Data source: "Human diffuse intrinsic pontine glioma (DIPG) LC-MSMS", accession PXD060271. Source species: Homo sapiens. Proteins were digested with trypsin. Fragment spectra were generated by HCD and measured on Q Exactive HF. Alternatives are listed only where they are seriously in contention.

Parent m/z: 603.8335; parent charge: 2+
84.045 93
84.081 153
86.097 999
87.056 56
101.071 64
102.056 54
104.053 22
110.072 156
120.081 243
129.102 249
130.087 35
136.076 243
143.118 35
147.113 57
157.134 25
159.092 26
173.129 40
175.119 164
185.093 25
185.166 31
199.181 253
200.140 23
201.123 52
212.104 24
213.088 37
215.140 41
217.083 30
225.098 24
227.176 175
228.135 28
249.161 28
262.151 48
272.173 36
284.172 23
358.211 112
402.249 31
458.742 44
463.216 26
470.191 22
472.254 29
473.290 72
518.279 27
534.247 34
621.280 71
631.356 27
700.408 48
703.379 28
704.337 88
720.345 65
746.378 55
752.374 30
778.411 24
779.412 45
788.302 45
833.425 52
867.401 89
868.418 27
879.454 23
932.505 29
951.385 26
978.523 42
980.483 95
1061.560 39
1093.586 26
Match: ILLYTMNPNK, probability 99%
PTMs: none
Formula: C55H91N13O15S
Share of listed intensity explained: 55%
Bond coverage: 7 of 9
Source protein: General transcription and DNA repair factor IIH helicase/translocase subunit XPB (ERCC3, P19447)
Stretches of unproven order: T5-M6, P8-N9
Identified fragments: imm. K-NH3 at 84.081; imm. L/I at 86.097; imm. N at 87.056; imm. M at 104.053; y1-H2O at 129.102; y1-NH3 at 130.087; imm. Y at 136.076; y1 at 147.113; a2 at 199.181; int NP at 212.104; b2 at 227.176; y3 at 358.211; y4 at 472.254; y6 at 704.337; y7 at 867.401; y8 at 980.483; y9 at 1093.586